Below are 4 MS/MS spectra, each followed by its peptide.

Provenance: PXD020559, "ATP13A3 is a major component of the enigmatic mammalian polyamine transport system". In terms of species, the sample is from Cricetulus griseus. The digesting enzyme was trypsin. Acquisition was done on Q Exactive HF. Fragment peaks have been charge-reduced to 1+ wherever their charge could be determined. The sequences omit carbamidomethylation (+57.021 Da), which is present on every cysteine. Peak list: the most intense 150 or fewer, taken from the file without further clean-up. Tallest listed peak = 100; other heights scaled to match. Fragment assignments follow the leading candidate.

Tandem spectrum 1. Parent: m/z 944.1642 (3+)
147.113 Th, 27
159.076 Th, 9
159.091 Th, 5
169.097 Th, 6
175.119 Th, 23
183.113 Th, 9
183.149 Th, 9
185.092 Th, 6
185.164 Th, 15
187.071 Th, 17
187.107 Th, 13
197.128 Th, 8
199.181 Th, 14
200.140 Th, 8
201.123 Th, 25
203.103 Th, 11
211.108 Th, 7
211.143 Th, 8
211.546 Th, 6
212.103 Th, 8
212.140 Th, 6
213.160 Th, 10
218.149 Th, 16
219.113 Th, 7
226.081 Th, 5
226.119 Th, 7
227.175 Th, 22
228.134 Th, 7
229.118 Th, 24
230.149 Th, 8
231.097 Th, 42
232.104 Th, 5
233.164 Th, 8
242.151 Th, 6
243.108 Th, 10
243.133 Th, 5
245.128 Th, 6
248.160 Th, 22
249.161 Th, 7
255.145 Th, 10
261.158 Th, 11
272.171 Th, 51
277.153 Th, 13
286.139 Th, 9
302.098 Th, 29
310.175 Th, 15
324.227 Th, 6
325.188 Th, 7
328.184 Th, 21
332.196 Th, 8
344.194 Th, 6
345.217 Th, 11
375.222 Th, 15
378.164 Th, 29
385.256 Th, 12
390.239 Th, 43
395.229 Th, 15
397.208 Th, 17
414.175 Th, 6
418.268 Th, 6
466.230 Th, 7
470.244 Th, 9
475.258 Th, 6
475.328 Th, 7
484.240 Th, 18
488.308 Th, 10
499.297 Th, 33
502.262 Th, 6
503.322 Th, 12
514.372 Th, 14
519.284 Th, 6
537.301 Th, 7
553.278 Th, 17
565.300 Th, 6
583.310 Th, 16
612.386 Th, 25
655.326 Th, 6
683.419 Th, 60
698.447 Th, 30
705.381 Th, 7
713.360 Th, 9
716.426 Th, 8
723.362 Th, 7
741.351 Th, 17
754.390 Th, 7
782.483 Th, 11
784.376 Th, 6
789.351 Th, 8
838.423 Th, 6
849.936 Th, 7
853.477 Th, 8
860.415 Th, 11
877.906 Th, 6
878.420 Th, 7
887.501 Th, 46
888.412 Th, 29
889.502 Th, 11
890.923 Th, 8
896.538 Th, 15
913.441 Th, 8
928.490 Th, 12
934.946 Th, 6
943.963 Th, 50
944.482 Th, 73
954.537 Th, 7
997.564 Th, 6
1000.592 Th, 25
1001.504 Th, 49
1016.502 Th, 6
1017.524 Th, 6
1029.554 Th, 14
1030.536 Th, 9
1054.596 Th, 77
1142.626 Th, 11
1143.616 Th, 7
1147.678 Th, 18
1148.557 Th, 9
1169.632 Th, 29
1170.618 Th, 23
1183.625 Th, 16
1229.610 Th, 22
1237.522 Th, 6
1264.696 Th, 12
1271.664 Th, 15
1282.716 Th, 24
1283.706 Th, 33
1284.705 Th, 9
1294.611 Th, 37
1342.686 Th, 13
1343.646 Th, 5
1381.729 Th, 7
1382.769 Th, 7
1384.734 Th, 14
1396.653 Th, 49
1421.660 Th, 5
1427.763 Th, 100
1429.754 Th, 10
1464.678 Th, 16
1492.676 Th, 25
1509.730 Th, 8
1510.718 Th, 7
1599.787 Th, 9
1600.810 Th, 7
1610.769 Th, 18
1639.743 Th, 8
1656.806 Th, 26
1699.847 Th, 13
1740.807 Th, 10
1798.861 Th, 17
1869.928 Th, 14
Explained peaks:
  175.119 y1
  272.171 y2
  385.256 y3
  499.297 y4
  612.386 y5
  683.419 y6
  782.483 y7
  896.538 y8
  997.564 y9
  1054.596 y10
  1169.632 y11
  1282.716 y12
  229.118 b2
  328.184 b3
  255.145 y2-NH3
  519.284 y10-NH3++
  1264.696 y12-H2O
  1342.686 y25-NH3++
  211.108 b2-H2O
  310.175 b3-H2O
  397.208 b4-H2O
  484.240 b5-H2O
  583.310 b6-H2O
  1029.554 b10-H2O
  1143.616 b11-H2O
  1271.664 b12-H2O
  201.123 a2
  286.139 int(LDG)
  325.188 int(NIP)
Peptide candidates: {"EVVSSVFSLVNQCVLDGTNVAINIPR": "99%"}
Bonds covered: 14 of 25

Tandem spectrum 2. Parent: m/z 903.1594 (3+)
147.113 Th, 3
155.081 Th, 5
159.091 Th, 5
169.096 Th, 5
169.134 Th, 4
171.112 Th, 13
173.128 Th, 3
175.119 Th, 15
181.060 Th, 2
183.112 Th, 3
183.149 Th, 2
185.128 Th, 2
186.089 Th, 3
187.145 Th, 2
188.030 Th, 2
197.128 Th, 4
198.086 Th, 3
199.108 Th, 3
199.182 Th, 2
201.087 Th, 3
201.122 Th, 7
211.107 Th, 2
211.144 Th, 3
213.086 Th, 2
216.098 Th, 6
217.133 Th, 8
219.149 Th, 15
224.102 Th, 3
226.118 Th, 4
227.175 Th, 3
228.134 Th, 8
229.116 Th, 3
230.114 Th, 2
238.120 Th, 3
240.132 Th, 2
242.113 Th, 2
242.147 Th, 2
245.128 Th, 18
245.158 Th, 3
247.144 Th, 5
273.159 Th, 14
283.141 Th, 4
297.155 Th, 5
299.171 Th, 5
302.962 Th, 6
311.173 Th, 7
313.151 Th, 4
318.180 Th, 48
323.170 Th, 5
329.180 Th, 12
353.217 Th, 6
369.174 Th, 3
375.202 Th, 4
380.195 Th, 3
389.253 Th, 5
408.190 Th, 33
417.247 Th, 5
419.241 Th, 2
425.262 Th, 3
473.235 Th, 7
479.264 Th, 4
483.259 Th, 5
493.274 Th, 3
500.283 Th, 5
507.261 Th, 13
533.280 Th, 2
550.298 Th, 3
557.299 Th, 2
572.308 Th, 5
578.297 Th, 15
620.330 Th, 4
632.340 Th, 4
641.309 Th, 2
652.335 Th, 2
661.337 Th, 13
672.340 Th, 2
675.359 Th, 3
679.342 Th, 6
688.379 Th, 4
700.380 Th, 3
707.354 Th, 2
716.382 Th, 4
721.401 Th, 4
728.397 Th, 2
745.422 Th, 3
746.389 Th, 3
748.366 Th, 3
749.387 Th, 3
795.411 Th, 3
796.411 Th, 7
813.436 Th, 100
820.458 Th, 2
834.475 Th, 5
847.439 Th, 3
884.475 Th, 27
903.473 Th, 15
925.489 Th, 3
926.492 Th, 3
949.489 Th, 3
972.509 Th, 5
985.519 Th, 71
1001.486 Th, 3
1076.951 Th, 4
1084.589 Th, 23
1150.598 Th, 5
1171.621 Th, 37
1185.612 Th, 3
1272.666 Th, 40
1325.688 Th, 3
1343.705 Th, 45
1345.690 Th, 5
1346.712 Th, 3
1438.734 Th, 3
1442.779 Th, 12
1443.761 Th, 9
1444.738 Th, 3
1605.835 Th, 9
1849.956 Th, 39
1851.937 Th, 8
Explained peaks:
  175.119 y1
  425.262 y3
  716.382 y6
  813.436 y7
  884.475 y8
  985.519 y9
  1084.589 y10
  1171.621 y11
  1272.666 y12
  1343.705 y13
  1442.779 y14
  1605.835 y15
  1849.956 y17
  925.489 y17++
  171.112 b2
  318.180 b3
  417.247 b4
  632.340 b6
  745.422 b7
  796.411 y7-NH3
  1325.688 y13-H2O
  728.397 b7-NH3
  389.253 a4
  155.081 int(PG)
  169.096 int(AP)
  173.128 int(SL-CO)
  183.112 int(SL-H2O)
  183.149 int(IP-CO)
  198.086 int(QS-H2O)
  199.182 int(LI-CO)
  201.122 int(SL)
  211.144 int(IP)
  216.098 int(QS)
  217.133 int(PF-CO)
  219.149 int(FV-CO)
  224.102 int(PGS-H2O)
  226.118 int(APG)
  227.175 int(LI)
  228.134 int(VQ)
  242.113 int(PGS)
  245.128 int(PF)
  247.144 int(FV)
  311.173 int(QSL-H2O)
  313.151 int(APGS)
  329.180 int(QSL)
  375.202 int(FVQ)
  408.190 int(PFY)
  507.261 int(PFYV)
  578.297 int(PFYVA)
  679.342 int(PFYVAT)
Peptide candidates: {"GIFVQSLIPFYVATSVTAPGSFLHR": "99%"}
Bonds covered: 18 of 24

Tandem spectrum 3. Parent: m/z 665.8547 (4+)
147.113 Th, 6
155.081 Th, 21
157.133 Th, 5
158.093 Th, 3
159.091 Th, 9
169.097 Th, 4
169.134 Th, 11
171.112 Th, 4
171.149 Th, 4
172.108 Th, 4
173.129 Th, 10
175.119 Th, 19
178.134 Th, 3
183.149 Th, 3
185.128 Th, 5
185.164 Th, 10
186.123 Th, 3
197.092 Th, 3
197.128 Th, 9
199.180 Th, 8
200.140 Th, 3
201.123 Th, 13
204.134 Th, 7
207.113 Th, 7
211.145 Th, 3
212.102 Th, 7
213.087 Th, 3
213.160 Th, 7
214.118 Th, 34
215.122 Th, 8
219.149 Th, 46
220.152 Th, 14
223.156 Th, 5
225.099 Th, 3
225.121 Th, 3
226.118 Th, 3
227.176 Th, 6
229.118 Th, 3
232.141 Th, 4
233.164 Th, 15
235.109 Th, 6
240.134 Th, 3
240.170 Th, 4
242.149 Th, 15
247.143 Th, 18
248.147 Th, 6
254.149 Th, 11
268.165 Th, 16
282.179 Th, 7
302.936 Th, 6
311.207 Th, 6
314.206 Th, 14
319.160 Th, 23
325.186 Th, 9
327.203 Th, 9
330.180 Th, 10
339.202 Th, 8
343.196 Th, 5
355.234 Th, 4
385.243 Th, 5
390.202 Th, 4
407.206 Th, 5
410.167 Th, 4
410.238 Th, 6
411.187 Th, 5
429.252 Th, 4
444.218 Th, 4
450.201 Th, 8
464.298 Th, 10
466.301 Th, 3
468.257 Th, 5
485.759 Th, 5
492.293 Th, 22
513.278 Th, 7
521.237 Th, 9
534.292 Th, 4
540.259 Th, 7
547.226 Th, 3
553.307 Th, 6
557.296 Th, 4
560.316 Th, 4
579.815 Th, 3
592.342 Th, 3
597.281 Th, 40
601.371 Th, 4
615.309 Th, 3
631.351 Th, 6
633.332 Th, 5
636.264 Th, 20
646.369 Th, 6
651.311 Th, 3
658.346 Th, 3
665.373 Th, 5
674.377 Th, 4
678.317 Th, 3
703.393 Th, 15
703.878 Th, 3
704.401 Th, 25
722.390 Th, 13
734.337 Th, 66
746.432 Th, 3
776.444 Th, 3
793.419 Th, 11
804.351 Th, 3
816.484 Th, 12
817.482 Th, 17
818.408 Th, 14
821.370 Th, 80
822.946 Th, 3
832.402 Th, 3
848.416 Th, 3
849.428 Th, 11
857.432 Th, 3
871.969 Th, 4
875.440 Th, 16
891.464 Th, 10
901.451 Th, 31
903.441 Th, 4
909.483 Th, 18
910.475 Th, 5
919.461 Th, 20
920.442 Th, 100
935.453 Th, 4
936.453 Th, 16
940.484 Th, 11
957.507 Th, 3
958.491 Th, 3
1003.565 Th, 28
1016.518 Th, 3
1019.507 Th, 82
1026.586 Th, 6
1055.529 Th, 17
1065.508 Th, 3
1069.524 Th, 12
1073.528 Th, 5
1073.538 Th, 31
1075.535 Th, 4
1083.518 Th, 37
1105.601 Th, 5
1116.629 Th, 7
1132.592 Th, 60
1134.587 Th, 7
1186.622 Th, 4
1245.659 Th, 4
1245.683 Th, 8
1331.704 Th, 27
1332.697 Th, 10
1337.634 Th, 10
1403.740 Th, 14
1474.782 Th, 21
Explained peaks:
  175.119 y1
  540.259 y4
  597.281 y5
  734.337 y6
  821.370 y7
  411.187 y7++
  920.442 y8
  1019.507 y9
  1132.592 y10
  1245.683 y11
  1403.740 y13
  1474.782 y14
  822.946 y16++
  242.149 b2
  355.234 b3
  492.293 b4
  818.408 b8
  919.461 b9
  1016.518 b10
  1073.538 b11
  1186.622 b12
  158.093 y1-NH3
  804.351 y7-NH3
  658.346 y12-NH3++
  225.121 b2-NH3
  901.451 b9-H2O
  1055.529 b11-H2O
  464.298 a4
  891.464 a9
  155.081 int(PG)
  157.133 int(LA-CO)
  171.112 int(GL)
  173.129 int(SI-CO)
  185.128 int(LA)
  185.164 int(LV-CO)
  199.180 int(IL-CO)
  201.123 int(SI)
  207.113 int(AY-CO)
  213.087 int(PD)
  213.160 int(LV)
  225.099 int(SH)
  227.176 int(IL)
  235.109 int(AY)
  268.165 int(PGL)
  314.206 int(SIL)
  339.202 int(PGLA)
  343.196 int(LAAS)
  385.243 int(ASIL)
  410.238 int(PGLAA)
Peptide candidates: {"LQLHPDGGTPGLAASILVVSHGAYMR": "99%"}
Bonds covered: 18 of 25

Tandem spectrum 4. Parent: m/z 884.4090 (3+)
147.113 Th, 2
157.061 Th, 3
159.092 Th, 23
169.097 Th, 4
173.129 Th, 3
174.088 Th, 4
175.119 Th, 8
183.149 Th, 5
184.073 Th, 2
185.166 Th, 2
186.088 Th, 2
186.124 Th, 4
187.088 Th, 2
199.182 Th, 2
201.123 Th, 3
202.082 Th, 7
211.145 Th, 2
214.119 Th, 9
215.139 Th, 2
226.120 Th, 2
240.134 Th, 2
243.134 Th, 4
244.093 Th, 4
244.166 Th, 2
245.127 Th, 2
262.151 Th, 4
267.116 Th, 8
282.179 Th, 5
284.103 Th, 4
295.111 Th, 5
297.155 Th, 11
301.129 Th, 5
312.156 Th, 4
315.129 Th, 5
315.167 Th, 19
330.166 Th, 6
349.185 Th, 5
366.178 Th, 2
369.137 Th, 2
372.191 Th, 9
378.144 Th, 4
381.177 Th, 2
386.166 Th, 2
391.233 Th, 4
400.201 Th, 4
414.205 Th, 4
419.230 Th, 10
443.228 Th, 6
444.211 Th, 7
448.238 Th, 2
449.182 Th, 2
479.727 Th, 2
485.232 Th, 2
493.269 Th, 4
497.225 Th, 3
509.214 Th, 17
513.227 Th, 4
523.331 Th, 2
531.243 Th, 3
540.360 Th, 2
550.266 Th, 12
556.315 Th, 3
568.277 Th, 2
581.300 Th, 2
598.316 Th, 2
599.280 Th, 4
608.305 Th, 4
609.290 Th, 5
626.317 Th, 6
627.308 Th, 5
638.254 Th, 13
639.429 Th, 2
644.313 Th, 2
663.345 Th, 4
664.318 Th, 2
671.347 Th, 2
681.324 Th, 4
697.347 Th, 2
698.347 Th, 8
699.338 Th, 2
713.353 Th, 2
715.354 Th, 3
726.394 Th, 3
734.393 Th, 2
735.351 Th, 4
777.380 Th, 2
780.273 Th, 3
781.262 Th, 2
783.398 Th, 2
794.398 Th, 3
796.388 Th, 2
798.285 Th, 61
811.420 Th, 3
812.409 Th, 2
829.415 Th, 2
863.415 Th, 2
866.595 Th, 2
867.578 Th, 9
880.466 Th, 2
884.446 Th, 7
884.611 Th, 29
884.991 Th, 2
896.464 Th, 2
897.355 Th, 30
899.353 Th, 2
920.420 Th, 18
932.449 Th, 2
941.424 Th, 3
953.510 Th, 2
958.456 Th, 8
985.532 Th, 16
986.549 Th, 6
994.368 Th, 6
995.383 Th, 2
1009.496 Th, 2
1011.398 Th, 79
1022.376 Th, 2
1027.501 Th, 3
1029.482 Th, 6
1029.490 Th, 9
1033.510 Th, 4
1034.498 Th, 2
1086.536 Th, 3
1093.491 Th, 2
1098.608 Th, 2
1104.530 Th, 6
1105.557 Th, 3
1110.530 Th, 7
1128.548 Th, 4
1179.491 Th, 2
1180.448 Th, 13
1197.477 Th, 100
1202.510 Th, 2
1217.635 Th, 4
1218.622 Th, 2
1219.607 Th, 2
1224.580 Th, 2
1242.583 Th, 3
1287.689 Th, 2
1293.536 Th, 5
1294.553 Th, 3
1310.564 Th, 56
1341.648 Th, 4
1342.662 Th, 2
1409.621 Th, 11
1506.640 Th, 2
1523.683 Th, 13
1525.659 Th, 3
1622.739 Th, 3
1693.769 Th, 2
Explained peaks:
  175.119 y1
  262.151 y2
  349.185 y3
  509.214 y4
  638.254 y5
  798.285 y6
  897.355 y7
  449.182 y7++
  1011.398 y8
  1197.477 y9
  1310.564 y10
  1409.621 y11
  1523.683 y12
  1622.739 y13
  1693.769 y14
  1104.530 y19++
  202.082 b2
  315.167 b3
  444.211 b4
  531.243 b5
  644.313 b6
  715.354 b7
  829.415 b8
  958.456 b9
  1029.482 b10
  1128.548 b11
  1242.583 b12
  1341.648 b13
  245.127 y2-NH3
  780.273 y6-H2O
  781.262 y6-NH3
  994.368 y8-NH3
  1179.491 y9-H2O
  1180.448 y9-NH3
  1293.536 y10-NH3
  1506.640 y12-NH3
  184.073 b2-H2O
  297.155 b3-H2O
  513.227 b5-H2O
  626.317 b6-H2O
  627.308 b6-NH3
  697.347 b7-H2O
  698.347 b7-NH3
  941.424 b9-NH3
  1110.530 b11-H2O
  1224.580 b12-H2O
  174.088 a2
  173.129 int(SI-CO)
  186.088 int(AN)
  186.124 int(VN-CO)
  201.123 int(SI)
  214.119 int(VN)
  215.139 int(IE-CO)
  243.134 int(IE)
  244.093 int(NE)
  301.129 int(WN)
  312.156 int(SIE-H2O)
  315.129 int(ANE)
  330.166 int(SIE)
  386.166 int(ANEA)
  400.201 int(WNV)
  159.092 immonium W
  1342.662 b13 iso1
Peptide candidates: {"NSIESIANEAVNVLWNVCECSSR": "99%"}
Bonds covered: 21 of 22